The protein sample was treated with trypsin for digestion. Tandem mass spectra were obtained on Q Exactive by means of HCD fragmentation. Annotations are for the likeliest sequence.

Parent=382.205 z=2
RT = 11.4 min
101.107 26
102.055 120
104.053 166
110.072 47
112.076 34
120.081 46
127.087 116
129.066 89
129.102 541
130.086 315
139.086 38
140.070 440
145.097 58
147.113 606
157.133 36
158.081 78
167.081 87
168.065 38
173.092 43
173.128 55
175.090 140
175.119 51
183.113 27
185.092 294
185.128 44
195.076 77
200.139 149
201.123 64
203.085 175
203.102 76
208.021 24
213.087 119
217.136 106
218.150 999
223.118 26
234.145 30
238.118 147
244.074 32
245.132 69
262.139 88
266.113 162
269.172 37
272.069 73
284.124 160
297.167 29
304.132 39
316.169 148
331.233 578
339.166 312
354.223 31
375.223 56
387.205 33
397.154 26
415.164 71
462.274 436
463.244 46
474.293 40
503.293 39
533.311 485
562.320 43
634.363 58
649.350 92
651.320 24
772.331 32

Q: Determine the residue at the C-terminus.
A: It is lysine (K).

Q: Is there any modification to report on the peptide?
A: No, none to report.

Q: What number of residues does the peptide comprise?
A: 7 residues in total.

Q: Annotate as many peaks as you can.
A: 147.113 (y1+ +K); 218.150 (y2+ +A); 331.233 (y3+ +I); 462.274 (y4+ +M); 533.311 (y5+ +A); 634.363 (y6+ +T); 129.102 (y1-H2O+); 130.086 (y1-NH3+); 200.139 (y2-H2O+); 201.123 (y2-NH3+); 213.087 (b2-H2O+); 284.124 (b3-H2O+); 415.164 (b4-H2O+); 102.055 (a1+); 203.102 (a2+); 145.097 (TA-CO internal); 157.133 (IA-CO internal); 173.092 (TA internal); 175.090 (AM-CO internal); 185.128 (IA internal); 203.085 (AM internal); 217.136 (MI-CO internal); 245.132 (MI internal); 304.132 (TAM internal); 316.169 (AMI internal); 387.205 (AMIA internal); 101.107 (immonium K); 104.053 (immonium M)

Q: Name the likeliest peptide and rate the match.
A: ETAMIAK, 0.99

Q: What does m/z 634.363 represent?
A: It is y6+ at m/z 634.363: the last 6 residues (TAMIAK), charge 1+.

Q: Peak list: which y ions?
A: y1, y2, y3, y4, y5 and y6.

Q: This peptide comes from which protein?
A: Striatin (STRN, O43815), residues 215 to 221.

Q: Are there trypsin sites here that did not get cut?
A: No site was missed.